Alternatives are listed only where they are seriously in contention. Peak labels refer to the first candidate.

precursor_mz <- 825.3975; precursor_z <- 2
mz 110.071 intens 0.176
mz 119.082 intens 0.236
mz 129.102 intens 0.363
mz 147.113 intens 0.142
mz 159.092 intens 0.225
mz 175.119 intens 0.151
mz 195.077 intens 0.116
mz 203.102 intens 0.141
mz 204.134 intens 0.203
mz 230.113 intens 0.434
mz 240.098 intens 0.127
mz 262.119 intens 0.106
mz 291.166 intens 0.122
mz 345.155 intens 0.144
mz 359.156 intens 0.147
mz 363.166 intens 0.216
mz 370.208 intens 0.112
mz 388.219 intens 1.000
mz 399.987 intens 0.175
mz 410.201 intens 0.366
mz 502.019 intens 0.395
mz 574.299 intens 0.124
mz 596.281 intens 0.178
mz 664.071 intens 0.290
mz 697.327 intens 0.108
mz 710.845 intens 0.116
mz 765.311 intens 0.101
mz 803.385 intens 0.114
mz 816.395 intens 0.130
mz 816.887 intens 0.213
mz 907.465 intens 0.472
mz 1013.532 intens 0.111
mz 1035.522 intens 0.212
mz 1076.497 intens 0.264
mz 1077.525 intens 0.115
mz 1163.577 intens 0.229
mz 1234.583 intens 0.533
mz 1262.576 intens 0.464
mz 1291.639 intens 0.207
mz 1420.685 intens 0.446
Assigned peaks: -
Candidate: unassigned
Neutral mass: 1648.780 Da

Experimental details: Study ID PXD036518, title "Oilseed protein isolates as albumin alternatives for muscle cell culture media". The study tests bulk oilseed protein isolates from rapeseed, cottonseed and soybean as cheap replacements for recombinant albumin in serum-free media for bovine muscle stem cells. The isolates were characterized by shotgun proteomics to relate their protein composition to their function in culture. Protease for the digest: trypsin. These are HCD spectra acquired on Orbitrap Exploris 480.